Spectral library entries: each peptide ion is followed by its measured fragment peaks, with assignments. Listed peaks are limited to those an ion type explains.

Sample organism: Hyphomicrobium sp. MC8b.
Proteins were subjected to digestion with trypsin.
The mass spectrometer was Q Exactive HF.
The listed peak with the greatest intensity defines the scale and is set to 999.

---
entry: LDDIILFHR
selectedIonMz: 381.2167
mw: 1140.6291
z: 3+
mass: [86.097,110.072,112.087,120.081,158.092,175.119,199.180,201.123,203.066,227.175,229.118,231.061,257.141,285.135,295.150,312.176,316.152,344.145,398.220,442.219,459.246,555.308,572.329,685.413]
height: [999,132,31,55,36,214,53,170,32,27,54,69,18,49,69,55,20,88,21,12,143,24,183,115]
assignment: ["Imm-L/I","Imm-H","Imm-R-NH3","Imm-F","y1-NH3","y1","int(II-CO)","a2","int(DD-CO)","int(II)","b2","int(DD)","int(FH-CO)","int(FH)","y2-NH3","y2","a3","b3","int(LFH)","y3-NH3","y3","y4-NH3","y4","y5"]
Confidence in the match: almost certain

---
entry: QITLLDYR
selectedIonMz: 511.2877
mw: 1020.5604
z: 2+
mass: [74.061,84.045,86.097,101.071,112.087,136.076,157.108,158.093,175.119,187.144,197.128,214.155,215.139,224.139,225.123,242.149,251.102,279.098,321.155,325.186,326.171,338.182,436.182,438.270,453.208,566.291,666.383,679.380,780.424,893.503]
height: [105,93,589,49,33,102,14,77,297,171,304,251,227,90,31,19,29,16,75,71,83,999,14,15,100,151,15,87,263,17]
assignment: ["Imm-T","Imm-Q-NH3","Imm-L/I","a1","Imm-R-NH3","Imm-Y","y1-H2O","y1-NH3","y1","int(IT-CO)","int(IT-H2O)","a2","int(IT)","b2-H2O","b2-NH3","b2","int(DY-CO)","int(DY)","y2-NH3","b3-H2O","b3-NH3","y2","y3-NH3","b4-H2O","y3","y4","b6-H2O","y5","y6","y7"]
Confidence in the match: almost certain

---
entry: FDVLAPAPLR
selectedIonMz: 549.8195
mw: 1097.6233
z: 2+
mass: [86.097,112.087,120.081,141.102,157.134,158.092,169.098,175.119,183.149,185.129,185.165,187.108,211.144,213.160,215.102,235.107,263.102,277.176,328.187,334.175,362.171,368.229,385.255,439.267,456.290,536.320,553.346,607.354,624.380,737.466,836.533,951.559]
height: [999,22,356,56,36,53,77,240,51,62,246,46,78,154,22,146,401,21,57,29,156,204,78,50,21,78,790,46,372,288,79,22]
assignment: ["Imm-L/I","Imm-R-NH3","Imm-F","int(AP-CO)","int(LA-CO)","y1-NH3","int(AP)","y1","int(PL-CO)","int(LA)","int(VL-CO)","int(DV-CO)","int(PL)","int(VL)","int(DV)","a2","b2","y5(2+)","int(DVL)","a3","b3","y3-NH3","y3","y4-NH3","y4","y5-NH3","y5","y6-NH3","y6","y7","y8","y9"]
Confidence in the match: almost certain

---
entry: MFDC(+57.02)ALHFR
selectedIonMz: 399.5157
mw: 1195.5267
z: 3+
mass: [86.097,104.053,110.071,120.081,133.043,158.093,175.119,235.108,251.121,263.102,285.135,322.187,442.220,459.246,572.328,643.367,803.393]
height: [246,94,55,999,30,11,73,95,33,53,14,54,12,47,28,32,10]
assignment: ["Imm-L/I","Imm-M","Imm-H","Imm-F","Imm-C(cam)","y1-NH3","y1","int(FD-CO)","a2","int(FD)","int(HF)","y2","y3-NH3","y3","y4","y5","y6"]
Confidence in the match: almost certain

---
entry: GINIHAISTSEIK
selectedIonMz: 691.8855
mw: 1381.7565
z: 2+
mass: [102.055,110.071,129.102,130.086,143.118,147.113,171.113,183.112,199.071,201.123,209.103,217.082,260.197,285.155,322.187,351.202,493.264,507.302,535.295,606.338,663.363,664.353,719.415,777.437,848.471,985.530]
height: [249,772,999,529,729,712,548,81,166,221,257,182,450,917,169,322,234,196,210,432,168,359,273,274,504,299]
assignment: ["Imm-E","Imm-H","y1-H2O","y1-NH3","a2","y1","b2","int(IS-H2O)","int(SE-H2O)","int(IS)","int(HA)","int(SE)","y2","b3","int(IHA)","b7-H2O(2+)","y9(2+)","a5","b5","b6","y12(2+)","y6","b7","y7","y8","y9"]
Confidence in the match: almost certain